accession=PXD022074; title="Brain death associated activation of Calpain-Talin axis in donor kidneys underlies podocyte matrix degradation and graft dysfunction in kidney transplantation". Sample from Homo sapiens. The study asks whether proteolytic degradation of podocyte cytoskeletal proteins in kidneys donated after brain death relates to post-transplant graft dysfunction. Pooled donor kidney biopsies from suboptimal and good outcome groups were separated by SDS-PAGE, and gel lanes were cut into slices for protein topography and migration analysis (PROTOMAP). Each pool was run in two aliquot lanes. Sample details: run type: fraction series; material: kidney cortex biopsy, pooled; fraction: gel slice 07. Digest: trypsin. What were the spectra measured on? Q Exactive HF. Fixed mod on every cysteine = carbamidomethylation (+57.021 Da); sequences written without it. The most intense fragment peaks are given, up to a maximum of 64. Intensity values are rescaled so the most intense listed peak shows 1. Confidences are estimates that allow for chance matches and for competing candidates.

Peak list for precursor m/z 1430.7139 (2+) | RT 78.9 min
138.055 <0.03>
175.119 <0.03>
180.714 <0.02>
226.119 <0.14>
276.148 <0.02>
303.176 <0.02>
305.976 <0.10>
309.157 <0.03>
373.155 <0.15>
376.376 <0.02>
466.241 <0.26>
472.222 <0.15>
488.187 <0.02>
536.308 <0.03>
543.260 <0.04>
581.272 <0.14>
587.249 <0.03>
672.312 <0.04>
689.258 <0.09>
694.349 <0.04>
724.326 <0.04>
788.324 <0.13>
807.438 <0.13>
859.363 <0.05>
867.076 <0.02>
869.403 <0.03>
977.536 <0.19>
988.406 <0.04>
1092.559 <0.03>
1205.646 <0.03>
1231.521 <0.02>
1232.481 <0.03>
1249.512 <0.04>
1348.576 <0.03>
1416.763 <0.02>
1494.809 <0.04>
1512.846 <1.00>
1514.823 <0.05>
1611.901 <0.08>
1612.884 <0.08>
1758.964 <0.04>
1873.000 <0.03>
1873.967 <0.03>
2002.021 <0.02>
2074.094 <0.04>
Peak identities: 175.119 (y1 +R) | 303.176 (y2 +Q) | 466.241 (y3 +Y) | 581.272 (y4 +D) | 694.349 (y5 +I) | 807.438 (y6 +L) | 977.536 (y8 +AV) | 1092.559 (y9 +D) | 1205.646 (y10 +L) | 1512.846 (y13 +PPL) | 1611.901 (y14 +V) | 1758.964 (y15 +F) | 1873.000 (y16 +N) | 689.258 (b6) | 788.324 (b7 +V) | 859.363 (b8 +A) | 988.406 (b9 +E) | 1249.512 (b11 +NF) | 1348.576 (b12 +V) | 1494.809 (y13-H2O) | 724.326 (b7-CH4SO) | 1231.521 (b11-H2O) | 1232.481 (b11-NH3) | 226.119 (int(PQ)) | 373.155 (int(PQM[+15.9949])) | 472.222 (int(PQM[+15.9949]V)) | 536.308 (int(PPLLD)) | 543.260 (int(PQM[+15.9949]VA))
Interpretation: SNDPQM[+15.9949]VAENFVPPLLDAVLIDYQR
Posterior probability: 99%
Alternative assignments: none
Calculated monoisotopic mass: 2859.4113 Da | Error: +0.7 ppm | Share of listed intensity explained: 83% | Bond coverage: 16 of 24 | Taxon: Homo sapiens | Measured neutral mass: 2859.413 Da | Stretches of unproven order: S1-M6, P13-L15, A18-V19